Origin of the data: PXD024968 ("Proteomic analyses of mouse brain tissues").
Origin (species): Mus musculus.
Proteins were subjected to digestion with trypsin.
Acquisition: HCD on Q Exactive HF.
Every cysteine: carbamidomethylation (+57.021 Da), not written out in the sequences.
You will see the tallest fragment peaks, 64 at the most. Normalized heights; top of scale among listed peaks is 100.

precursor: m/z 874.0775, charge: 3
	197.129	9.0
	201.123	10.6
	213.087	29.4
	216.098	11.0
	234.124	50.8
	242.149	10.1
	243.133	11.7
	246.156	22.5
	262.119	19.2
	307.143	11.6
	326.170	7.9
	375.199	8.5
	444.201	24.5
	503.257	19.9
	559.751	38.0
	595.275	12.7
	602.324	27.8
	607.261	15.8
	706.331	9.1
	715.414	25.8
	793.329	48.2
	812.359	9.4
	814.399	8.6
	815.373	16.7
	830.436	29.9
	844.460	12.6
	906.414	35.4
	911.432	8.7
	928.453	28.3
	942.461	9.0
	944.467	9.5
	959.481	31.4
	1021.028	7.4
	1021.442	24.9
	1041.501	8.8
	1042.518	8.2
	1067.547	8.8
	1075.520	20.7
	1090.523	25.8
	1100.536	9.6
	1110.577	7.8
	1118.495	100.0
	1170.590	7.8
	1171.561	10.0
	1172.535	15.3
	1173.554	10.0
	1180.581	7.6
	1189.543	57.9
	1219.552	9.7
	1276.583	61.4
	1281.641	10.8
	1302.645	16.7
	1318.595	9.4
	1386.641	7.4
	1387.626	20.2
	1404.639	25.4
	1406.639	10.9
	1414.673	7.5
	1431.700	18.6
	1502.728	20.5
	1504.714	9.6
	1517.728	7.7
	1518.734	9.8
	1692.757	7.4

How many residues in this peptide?
Residue count: 22.

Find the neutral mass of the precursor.
M = (m/z − 1.00728) × 3 = 2619.211 Da.

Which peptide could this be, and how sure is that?
* NFDTSLHIFNLEAPDIGEYHCK (confidence 99%)

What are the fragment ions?
- int SL, 201.123
- int PD, 213.087
- a2, 234.124
- int LE, 243.133
- b2, 262.119
- y2, 307.143
- int PDI, 326.170
- y3, 444.201
- y9²⁺, 559.751
- y4, 607.261
- y6, 793.329
- b7, 815.373
- y7, 906.414
- b8-NH3, 911.432
- b8, 928.453
- y8, 1021.442
- b9, 1075.520
- y9, 1118.495
- b10-H2O, 1171.561
- b10-NH3, 1172.535
- b11, 1302.645
- b12-NH3, 1414.673
- b12, 1431.700
- b13, 1502.728
- y14, 1692.757

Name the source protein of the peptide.
Titin (Ttn, A2ASS6), residues 7398 to 7419.

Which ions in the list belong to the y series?
y2, y3, y4, y6, y7, y8, y9 and y14.

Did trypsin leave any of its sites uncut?
Count: 0.

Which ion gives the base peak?
The ion y9 accounts for m/z 1118.495: the last 9 residues (PDIGEYHCK), charge 1+.